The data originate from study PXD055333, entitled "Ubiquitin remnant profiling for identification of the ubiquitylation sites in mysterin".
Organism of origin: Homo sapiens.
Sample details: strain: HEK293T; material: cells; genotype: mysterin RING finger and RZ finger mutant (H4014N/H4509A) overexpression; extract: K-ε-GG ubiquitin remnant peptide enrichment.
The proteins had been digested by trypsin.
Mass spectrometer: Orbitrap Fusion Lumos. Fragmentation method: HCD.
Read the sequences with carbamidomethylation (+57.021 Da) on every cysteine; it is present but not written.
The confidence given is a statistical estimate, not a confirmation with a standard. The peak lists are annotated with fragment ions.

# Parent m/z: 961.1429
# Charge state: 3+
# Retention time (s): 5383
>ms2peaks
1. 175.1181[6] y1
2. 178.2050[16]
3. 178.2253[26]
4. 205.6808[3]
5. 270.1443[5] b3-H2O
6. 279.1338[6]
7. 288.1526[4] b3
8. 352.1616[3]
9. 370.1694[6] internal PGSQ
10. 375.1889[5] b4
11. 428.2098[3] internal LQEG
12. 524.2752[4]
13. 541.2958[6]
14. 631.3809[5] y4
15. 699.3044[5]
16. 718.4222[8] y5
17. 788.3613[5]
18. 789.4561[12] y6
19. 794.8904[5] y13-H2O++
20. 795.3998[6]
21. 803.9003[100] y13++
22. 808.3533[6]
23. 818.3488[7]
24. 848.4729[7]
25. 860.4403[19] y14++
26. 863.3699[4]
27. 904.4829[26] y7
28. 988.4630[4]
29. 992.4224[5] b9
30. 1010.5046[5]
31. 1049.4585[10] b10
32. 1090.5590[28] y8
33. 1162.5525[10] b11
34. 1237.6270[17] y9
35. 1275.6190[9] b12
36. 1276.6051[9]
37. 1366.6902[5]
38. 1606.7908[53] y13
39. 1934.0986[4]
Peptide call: SSLSCSLQEGLIPGSQFWDASK[GG]TLR (0.99)
Mods: a diglycine remnant of ubiquitin on K22; Calculated mass: 2880.4076 Da; Backbone bonds with an ion: 13 of 24